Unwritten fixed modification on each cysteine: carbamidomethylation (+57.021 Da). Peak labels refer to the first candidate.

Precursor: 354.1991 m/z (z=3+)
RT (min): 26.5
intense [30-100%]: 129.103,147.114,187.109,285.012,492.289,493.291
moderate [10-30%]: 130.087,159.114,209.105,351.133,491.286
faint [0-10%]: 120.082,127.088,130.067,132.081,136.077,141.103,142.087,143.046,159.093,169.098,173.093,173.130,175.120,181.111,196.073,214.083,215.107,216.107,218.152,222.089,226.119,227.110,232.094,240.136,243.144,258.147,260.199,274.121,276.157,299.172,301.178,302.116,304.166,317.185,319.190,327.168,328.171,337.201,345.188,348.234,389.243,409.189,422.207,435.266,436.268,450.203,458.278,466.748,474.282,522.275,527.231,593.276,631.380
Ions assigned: 147.114 (y1), 276.157 (y2), 389.243 (y3), 631.380 (y5), 466.748 (y7++), 129.103 (y1-H2O), 130.087 (y1-NH3), 258.147 (y2-H2O), 130.067 (y2-NH3++), 226.119 (b2-H2O), 527.231 (b4-NH3), 159.093 (immonium W)
Best hit: KDWNKIEK
Reliability: 0.99
Other candidates: none found
Calculated mass: 1059.5713 Da
Precursor mass error: +3.9 ppm
Bonds covered: 5 of 7
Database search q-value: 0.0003
Organism: Bombyx mori
Observed mass: 1059.575 Da
Order taken from the database: D2-W3, N4-K5

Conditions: Source species: Bombyx mori. Experimental condition: material: whole animal; time: egg, freshly laid (white); stage: egg. Digest: trypsin. Spectra were acquired by HCD fragmentation; the instrument was Orbitrap Exploris 480.